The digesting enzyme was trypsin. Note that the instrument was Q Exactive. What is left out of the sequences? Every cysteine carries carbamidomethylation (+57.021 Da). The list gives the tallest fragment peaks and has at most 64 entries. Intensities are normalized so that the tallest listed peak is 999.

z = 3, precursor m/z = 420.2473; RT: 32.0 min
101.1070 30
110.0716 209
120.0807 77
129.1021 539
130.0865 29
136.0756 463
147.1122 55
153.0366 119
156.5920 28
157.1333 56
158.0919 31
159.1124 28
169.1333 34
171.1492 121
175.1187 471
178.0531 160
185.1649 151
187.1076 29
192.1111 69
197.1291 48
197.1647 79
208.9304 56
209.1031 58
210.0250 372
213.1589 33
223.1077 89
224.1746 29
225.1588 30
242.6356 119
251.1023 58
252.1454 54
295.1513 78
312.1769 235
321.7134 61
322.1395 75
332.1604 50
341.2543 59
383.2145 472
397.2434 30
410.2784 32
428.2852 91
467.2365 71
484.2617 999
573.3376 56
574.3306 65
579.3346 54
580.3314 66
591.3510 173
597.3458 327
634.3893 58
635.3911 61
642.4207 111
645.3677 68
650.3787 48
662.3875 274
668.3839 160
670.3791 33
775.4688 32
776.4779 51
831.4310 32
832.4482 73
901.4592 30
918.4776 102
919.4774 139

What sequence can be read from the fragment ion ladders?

The precursor sits at m/z 420.2473 with charge 3+, so the neutral mass is 1257.720 Da.

In the y series, reading runs from the C-terminus and begins at water plus a proton (19.018):
y1 175.1187: +156.1009 = R
y2 312.1769: +137.0582 = H
y3 383.2145: +71.0376 = A
y4 484.2617: +101.0472 = T
y5 597.3458: +113.0841 = L/I
y6 668.3839: +71.0381 = A
y8 918.4776: +250.0937 = a gap that fits S + Y (order open)
From the final y ion to the full peptide (MH+): 340.25 = an open gap

b ladder from the N-terminus, baseline proton = 1.007:
b? 341.2543: +340.2470 = an open gap
b? 428.2852: +87.0309 = S
b? 591.3510: +163.0658 = Y
b? 662.3875: +71.0365 = A
b? 775.4688: +113.0813 = L/I

What the steps support is (340.2470 Da)SYALTAHR; they leave the rest open. L stands for leucine or isoleucine, which have the same mass.

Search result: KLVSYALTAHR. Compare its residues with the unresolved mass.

- KLV: calculated 340.247, observed 340.2470
Calculated mass 1257.719 Da; observed 1257.720 Da.

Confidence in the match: 99%
Peak annotations: 484.26 -> y4+; 383.21 -> y3+; 175.12 -> y1+; 136.08 -> imm(Y); 597.35 -> y5+; 662.39 -> b6+; 312.18 -> y2+; 110.07 -> imm(H); 591.35 -> b5+; 668.38 -> y6+; 185.16 -> int. LV-CO; 242.64 -> y4++; 918.48 -> y8+; 428.29 -> b4+; 223.11 -> int. SY-CO; 295.15 -> y2-NH3+; 322.14 -> int. SYA; 467.24 -> y4-NH3+; 192.11 -> y3++; 341.25 -> b3+; 634.39 -> a6+; 209.10 -> int. AH; 251.10 -> int. SY; 573.34 -> b5-H2O+; 579.33 -> y5-H2O+; 650.38 -> y6-H2O+; 213.16 -> int. LV; 410.28 -> b4-H2O+; 775.47 -> b7+; 158.09 -> y1-NH3+; 225.16 -> b2-NH3+; 901.46 -> y8-NH3+; 101.11 -> a1+; 187.11 -> int. VS; 224.17 -> b2-H2O+; 159.11 -> int. VS-CO; 156.59 -> y2++